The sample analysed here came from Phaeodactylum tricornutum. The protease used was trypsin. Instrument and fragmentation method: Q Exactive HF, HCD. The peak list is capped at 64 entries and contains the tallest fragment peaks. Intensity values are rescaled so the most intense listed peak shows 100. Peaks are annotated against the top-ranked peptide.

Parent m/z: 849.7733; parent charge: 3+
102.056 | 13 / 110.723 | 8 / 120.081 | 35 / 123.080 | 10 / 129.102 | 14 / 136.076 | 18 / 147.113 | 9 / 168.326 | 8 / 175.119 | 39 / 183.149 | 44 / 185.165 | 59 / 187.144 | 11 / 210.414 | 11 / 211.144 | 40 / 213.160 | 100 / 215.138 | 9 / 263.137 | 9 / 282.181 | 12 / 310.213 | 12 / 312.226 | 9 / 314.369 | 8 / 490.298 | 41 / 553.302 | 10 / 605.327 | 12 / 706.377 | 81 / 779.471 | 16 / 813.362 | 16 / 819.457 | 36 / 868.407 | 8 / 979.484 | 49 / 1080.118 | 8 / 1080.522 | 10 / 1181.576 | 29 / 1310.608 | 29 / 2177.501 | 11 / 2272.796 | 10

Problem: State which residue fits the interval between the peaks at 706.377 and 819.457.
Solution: Observed difference: 113.080. Matching residue: leucine or isoleucine (L/I). Residue mass: 113.084.

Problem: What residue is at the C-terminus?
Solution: It is arginine (R).

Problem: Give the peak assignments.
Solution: y1 175.119, y4 490.298, y5 605.327, y6 706.377, y7 819.457, y8 979.484, y9 1080.522, y10 1181.576, y11 1310.608, b2 213.160, b3 312.226, b8 779.471, a2 185.165, int. PI-CO 183.149, int. IT-CO 187.144, int. PI 211.144, int. IT 215.138, int. PIA 282.181, int. LVP 310.213, imm(E) 102.056

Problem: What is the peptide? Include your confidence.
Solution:
* VLVPIAEGSEEIETTC(cam)ITDTLTR, probability 90%

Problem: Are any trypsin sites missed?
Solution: Zero missed sites.

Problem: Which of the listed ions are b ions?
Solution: b2, b3 and b8.

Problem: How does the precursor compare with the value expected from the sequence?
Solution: The calculated m/z comes out at 849.7668, for an error of +7.7 ppm.